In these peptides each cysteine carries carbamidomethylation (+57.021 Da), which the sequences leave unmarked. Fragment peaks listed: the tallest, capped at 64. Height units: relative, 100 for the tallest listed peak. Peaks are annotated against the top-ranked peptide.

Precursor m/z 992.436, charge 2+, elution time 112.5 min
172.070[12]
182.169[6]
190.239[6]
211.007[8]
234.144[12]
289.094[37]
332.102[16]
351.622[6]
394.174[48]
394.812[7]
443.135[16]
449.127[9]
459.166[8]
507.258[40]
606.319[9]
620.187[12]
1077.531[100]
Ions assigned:
234.14: y2+ +SK
394.17: y3+ +C
507.26: y4+ +I
606.32: y5+ +V
1077.53: y10+
172.07: b1+ +[Carbamyl]-Q
332.10: b2+ +C
620.19: b4+ +QC
443.14: b3-NH3+
289.09: int(CQ)
449.13: int(CQC)
Leading candidate: [Carbamyl]-QCQCTSVGAQNTVICSK
Chance of being right: 85%
Chemical formula: C76H130N26O30S3; Share of listed intensity explained: 88%; Bonds covered: 8 of 16; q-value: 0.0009; Protein: Epithelial cell adhesion molecule (EPCAM, P16422); Location: 45-61; Order not fixed by the main ion series: Q3-C4, T5-V7, G8-T12, S16-K17

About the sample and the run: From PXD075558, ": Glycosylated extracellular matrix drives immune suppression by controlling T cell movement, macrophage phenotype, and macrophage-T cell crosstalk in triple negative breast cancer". Sample origin: Homo sapiens. Proteins were subjected to digestion with trypsin. The instrument in this experiment was Q Exactive.